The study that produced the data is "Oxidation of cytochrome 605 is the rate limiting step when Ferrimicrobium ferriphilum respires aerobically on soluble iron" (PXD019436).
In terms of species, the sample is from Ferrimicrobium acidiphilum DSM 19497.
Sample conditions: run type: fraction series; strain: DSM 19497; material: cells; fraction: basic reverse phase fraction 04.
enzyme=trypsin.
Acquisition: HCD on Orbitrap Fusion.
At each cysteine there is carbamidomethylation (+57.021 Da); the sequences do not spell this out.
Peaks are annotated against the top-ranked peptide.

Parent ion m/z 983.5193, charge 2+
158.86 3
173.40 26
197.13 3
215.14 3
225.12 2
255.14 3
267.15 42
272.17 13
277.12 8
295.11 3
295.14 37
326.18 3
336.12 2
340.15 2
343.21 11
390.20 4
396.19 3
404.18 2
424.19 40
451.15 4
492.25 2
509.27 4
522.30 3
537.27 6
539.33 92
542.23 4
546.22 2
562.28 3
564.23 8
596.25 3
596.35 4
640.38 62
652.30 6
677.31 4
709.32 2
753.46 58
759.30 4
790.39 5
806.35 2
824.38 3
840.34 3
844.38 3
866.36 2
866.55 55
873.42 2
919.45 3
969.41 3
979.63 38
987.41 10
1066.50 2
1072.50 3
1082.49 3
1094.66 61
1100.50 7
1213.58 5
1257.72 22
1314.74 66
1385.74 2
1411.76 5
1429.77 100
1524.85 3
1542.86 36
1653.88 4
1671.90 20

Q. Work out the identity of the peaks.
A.
* 272.17 = y2 +PR
* 343.21 = y3 +A
* 539.33 = y5 +PV
* 640.38 = y6 +T
* 753.46 = y7 +L
* 866.55 = y8 +L
* 979.63 = y9 +L
* 1094.66 = y10 +D
* 1257.72 = y11 +Y
* 1314.74 = y12 +G
* 1429.77 = y13 +D
* 1542.86 = y14 +I
* 1671.90 = y15 +E
* 295.14 = b2 +FF
* 424.19 = b3 +E
* 537.27 = b4 +I
* 652.30 = b5 +D
* 709.32 = b6 +G
* 987.41 = b8 +YD
* 1100.50 = b9 +L
* 1213.58 = b10 +L
* 255.14 = y2-NH3
* 326.18 = y3-NH3
* 522.30 = y5-NH3
* 1411.76 = y13-H2O
* 1524.85 = y14-H2O
* 1653.88 = y15-H2O
* 969.41 = b8-H2O
* 1082.49 = b9-H2O
* 267.15 = a2
* 396.19 = a3
* 509.27 = a4
* 1072.50 = a9
* 197.13 = int PV
* 215.14 = int LT
* 277.12 = int FE
* 336.12 = int DGY
* 390.20 = int FEI
* 451.15 = int DGYD

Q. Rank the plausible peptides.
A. FFEIDGYDLLLTPVAPR
P(correct): 99%
Close rivals: nothing close

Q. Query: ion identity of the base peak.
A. The signal at m/z 1429.77 corresponds to y13, namely the last 13 residues (DGYDLLLTPVAPR), charge 1+.

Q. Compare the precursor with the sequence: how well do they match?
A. theoretical_mz=983.5197; error=-0.4 ppm.

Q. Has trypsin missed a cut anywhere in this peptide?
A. Count: 0.

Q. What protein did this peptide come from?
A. 6-aminohexanoate-cyclic-dimer hydrolase (nylA1, A0A0D8FVF4), residues 374 to 390.